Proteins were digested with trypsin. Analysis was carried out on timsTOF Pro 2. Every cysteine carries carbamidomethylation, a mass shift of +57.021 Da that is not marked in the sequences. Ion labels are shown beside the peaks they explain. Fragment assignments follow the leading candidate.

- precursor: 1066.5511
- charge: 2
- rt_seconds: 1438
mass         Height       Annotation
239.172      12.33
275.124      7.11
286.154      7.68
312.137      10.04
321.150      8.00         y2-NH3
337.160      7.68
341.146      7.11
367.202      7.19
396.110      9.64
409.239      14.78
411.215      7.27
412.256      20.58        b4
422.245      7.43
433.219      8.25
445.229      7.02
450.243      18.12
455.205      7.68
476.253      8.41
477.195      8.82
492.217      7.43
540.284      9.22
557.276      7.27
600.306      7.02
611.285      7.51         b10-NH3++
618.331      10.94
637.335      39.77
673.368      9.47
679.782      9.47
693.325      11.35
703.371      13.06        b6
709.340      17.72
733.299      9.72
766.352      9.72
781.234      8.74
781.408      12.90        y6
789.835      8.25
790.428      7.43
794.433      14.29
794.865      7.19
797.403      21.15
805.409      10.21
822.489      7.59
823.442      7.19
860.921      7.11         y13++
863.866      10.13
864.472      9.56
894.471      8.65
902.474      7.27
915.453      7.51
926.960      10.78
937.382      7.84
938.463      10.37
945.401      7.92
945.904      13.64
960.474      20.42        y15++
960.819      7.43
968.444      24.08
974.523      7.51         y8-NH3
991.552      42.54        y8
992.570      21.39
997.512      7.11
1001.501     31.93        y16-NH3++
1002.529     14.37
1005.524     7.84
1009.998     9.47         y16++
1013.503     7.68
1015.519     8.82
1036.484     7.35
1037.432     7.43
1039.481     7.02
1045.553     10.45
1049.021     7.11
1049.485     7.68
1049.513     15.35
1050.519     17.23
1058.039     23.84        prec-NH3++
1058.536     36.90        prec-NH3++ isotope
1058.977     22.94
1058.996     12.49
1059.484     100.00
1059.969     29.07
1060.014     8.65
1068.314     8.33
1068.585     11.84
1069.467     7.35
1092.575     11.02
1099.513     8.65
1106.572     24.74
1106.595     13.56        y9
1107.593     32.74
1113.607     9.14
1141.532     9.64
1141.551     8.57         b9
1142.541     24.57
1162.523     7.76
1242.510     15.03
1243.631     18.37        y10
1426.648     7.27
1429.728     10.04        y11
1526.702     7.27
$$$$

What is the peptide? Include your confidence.
- LVQAQYWHDPIKESVYR (confidence 99%)

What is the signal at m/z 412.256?
m/z 412.256 = b4; the first 4 residues (LVQA), charge 1+.

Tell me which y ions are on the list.
y6, y8, y9, y10, y11, y13, y15 and y16.